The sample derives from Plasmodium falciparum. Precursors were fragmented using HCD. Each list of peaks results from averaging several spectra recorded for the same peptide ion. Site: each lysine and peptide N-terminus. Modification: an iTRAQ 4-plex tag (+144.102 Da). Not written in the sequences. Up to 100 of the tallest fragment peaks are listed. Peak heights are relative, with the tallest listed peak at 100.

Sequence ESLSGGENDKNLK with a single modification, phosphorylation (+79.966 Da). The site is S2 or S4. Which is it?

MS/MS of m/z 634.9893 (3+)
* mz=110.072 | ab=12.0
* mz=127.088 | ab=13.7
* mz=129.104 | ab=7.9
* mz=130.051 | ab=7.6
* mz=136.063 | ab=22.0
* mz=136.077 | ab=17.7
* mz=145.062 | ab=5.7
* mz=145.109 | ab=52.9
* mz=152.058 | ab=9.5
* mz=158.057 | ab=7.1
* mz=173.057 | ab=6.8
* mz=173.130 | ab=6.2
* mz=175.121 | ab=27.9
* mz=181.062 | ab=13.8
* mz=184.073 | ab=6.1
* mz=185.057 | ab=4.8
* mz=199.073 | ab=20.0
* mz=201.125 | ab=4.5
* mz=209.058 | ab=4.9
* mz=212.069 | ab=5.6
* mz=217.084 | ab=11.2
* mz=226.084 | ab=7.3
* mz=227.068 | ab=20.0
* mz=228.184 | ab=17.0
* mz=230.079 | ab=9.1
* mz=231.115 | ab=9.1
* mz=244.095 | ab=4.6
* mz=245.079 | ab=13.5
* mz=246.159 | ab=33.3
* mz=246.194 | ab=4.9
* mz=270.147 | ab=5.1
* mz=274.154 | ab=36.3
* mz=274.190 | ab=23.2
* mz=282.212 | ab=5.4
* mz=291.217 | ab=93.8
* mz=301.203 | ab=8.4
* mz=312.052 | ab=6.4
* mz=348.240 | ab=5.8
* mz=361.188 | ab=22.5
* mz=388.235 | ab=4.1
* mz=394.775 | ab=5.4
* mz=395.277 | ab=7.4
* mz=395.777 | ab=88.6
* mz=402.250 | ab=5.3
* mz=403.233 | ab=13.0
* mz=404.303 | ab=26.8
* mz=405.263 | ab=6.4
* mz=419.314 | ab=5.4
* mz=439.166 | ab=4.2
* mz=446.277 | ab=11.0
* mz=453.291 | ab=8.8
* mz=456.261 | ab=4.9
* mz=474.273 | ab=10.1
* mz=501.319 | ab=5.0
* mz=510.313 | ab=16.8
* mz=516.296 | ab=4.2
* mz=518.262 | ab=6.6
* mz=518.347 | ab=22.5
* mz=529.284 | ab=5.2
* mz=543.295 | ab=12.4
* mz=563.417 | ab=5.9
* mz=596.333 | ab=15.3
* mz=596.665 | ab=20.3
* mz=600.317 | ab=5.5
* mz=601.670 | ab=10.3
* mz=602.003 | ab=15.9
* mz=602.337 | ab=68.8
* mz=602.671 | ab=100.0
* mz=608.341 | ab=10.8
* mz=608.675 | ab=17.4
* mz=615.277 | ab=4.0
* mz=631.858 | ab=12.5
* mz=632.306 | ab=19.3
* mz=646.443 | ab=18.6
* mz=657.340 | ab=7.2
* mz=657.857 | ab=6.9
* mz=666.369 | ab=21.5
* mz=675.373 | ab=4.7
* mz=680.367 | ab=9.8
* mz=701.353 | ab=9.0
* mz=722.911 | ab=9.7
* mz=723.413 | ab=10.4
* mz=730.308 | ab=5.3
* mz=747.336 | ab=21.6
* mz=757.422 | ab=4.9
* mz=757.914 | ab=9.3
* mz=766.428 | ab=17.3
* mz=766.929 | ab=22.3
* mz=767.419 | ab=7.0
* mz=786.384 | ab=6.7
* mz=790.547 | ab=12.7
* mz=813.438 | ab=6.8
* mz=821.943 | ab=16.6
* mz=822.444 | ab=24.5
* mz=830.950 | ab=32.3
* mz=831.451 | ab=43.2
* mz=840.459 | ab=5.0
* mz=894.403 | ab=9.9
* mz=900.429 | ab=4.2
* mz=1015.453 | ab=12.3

Assigned site S4: ESLS(ph)GGENDKNLK. Supporting ion data: b2 at 361.188 and b3 at 474.273. Fit: S4, not S2.

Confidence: 99%
Peaks accounted for:
291.217,y1 +K
404.303,y2 +L
518.347,y3 +N
790.547,y4 +K
395.777,y4++
453.291,y5++ +D
510.313,y6++ +N
631.858,y9++ +GGE
274.154,b1 +E
361.188,b2 +S
474.273,b3 +L
274.190,y1-NH3
501.319,y3-NH3
666.369,y10-H3PO4++
722.911,y11-H3PO4++
766.428,y12-H3PO4++
456.261,b3-H2O
543.295,b4-H3PO4
600.317,b5-H3PO4
657.340,b6-H3PO4
786.384,b7-H3PO4
900.429,b8-H3PO4
1015.453,b9-H3PO4
701.353,b11-H3PO4++
246.159,a1
446.277,a3
602.337,parent-H3PO4+++
226.084,int GGE-H2O
244.095,int GGE
145.109,whole tag
602.671,parent-H3PO4+++ isotope
723.413,y11-H3PO4++ isotope
766.929,y12-H3PO4++ isotope
767.419,y12-H3PO4++ 2nd isotope